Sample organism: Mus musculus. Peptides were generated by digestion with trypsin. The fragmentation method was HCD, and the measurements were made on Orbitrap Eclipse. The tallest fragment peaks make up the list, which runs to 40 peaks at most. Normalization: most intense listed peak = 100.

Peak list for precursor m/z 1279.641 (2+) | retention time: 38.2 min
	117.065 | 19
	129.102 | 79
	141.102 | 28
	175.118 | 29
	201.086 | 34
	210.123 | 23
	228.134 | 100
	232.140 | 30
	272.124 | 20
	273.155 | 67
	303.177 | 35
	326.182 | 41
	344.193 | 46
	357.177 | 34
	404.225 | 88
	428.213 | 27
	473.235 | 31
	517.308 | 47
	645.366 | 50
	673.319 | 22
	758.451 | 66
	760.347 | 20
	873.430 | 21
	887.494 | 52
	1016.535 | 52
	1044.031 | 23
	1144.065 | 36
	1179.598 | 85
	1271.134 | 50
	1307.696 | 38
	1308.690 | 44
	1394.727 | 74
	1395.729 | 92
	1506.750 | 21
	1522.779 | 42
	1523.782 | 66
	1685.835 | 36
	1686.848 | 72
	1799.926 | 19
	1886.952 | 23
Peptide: SK[+57.0215]AEAESLYQSKYEELQITAGR (confidence 0.40) or [+57.0215]-SKAEAESLYQSKYEELQITAGR (confidence 0.30) or something unlisted (confidence 0.30)
Peak identities (best match):
y1 175.118
y2 232.140
y3 303.177
y4 404.225
y5 517.308
y6 645.366
y7 758.451
y8 887.494
y9 1016.535
y10 1179.598
y11 1307.696
y12 1394.727
y13 1522.779
y14 1685.835
b2 273.155
b3 344.193
b4 473.235
b6 673.319
b7 760.347
b8 873.430
b3-18 326.182
prec-17^2+ 1271.134
int AE 201.086
int AEA 272.124
y11 isotope 1308.690
y12 isotope 1395.729
y13 isotope 1523.782
y14 isotope 1686.848